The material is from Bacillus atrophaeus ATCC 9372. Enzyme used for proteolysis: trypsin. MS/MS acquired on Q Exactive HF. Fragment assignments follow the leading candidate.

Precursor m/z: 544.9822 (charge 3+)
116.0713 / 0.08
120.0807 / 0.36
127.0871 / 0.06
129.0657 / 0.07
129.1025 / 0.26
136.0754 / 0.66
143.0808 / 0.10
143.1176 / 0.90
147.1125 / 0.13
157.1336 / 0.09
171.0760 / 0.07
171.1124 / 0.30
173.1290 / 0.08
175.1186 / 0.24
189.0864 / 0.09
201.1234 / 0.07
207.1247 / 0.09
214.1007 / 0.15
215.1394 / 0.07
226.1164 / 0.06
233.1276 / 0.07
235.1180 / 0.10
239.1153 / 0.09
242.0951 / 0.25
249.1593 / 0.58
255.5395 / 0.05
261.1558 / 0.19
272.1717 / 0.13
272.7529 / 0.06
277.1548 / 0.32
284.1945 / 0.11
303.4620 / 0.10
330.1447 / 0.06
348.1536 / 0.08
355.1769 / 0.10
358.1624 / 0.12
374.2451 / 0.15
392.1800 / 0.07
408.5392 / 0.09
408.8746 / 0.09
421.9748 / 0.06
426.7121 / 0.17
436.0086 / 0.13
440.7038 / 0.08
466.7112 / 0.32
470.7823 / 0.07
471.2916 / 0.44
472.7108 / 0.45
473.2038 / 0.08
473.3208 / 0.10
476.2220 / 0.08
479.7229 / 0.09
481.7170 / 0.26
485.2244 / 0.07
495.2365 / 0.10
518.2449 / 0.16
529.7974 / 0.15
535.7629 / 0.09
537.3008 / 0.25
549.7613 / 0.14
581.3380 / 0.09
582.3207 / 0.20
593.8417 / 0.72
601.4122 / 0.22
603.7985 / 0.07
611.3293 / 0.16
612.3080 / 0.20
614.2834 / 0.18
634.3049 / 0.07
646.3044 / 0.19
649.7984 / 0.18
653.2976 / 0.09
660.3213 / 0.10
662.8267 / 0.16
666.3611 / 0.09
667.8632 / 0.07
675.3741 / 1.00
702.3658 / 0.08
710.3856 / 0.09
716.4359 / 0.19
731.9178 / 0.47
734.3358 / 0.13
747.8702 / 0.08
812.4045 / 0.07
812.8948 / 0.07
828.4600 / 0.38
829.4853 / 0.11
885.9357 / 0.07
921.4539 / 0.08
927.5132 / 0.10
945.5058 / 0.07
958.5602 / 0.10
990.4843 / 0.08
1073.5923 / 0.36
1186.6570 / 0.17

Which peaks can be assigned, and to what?
ion	m/z
b(6)	675.3741
a(2)	143.1176
y(10) 2+	593.8417
Imm-Y	136.0754
y(12) 2+	731.9178
y(9)	1073.5923
b(2)	171.1124
y(1)-H2O	129.1025
y(9) 2+	537.3008
y(5)	601.4122
y(6)	716.4359
y(10)	1186.6570
y(3)	374.2451
y(1)	147.1125
int IDE	358.1624
b(3)	284.1945
y(4)	473.3208
y(8)	958.5602
y(11)-H2O 2+	666.3611
int YID	392.1800
y(8)-H2O 2+	470.7823

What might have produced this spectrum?
  GIIYIDEIDKVARK (confidence 99%)

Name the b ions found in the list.
b2, b3 and b6.

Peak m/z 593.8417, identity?
At m/z 593.8417 the ion is y(10) 2+, which denotes the last 10 residues (IDEIDKVARK), charge 2+.